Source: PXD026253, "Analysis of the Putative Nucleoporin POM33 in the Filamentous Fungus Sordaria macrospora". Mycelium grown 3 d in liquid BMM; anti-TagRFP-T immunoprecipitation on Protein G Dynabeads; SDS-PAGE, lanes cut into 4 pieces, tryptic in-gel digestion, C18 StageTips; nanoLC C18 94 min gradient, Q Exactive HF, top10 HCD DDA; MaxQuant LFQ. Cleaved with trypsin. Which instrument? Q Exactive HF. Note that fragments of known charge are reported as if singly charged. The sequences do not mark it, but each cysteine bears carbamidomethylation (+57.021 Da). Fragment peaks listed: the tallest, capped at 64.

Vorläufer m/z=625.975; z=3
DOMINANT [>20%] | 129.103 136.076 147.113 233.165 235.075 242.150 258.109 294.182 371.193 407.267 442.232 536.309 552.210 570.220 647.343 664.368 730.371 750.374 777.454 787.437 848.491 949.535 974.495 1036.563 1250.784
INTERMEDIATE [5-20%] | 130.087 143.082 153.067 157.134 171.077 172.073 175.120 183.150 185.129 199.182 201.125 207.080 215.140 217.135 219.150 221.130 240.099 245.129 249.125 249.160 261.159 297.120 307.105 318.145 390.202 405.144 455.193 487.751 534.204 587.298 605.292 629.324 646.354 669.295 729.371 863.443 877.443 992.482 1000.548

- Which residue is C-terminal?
  Lysine (K).

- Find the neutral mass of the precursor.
  It is 1874.903 Da, since (m/z − 1.00728) × 3 gives that value.

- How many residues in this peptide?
  Number of residues: 17.

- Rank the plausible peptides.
  M(ox)SSTFVGNSTAIQELFK
Probability: 99%
Runners-up: -

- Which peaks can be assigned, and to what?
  {"y7": 848.491, "y6": 777.454, "y5": 664.368, "y2": 294.182, "y4": 536.309, "y8": 949.535, "b2": 235.075, "y5-NH3": 647.343, "b3-CH4SO": 258.109, "int IQE": 371.193, "b5-H2O": 552.210, "y1-H2O": 129.103, "y9": 1036.563, "b5": 570.220, "y3": 407.267, "int AIQE": 442.232, "y1": 147.113, "int LF-CO": 233.165, "int IQ": 242.150, "b2-CH4SO": 171.077, "b6": 669.295, "y1-NH3": 130.087, "int LF": 261.159, "int AI-CO": 157.134, "a2": 207.080, "b4-H2O": 405.144, "int GN": 172.073, "y5-H2O": 646.354, "int AI": 185.129, "int TF": 249.125, "int TF-CO": 221.130, "b6-CH4SO": 605.292, "int ELF": 390.202}

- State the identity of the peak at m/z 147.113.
  At m/z 147.113: y1, corresponding to the last residue (K), charge 1+.

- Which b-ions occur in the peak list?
  b2, b5 and b6.

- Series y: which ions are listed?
  y1, y2, y3, y4, y5, y6, y7, y8 and y9.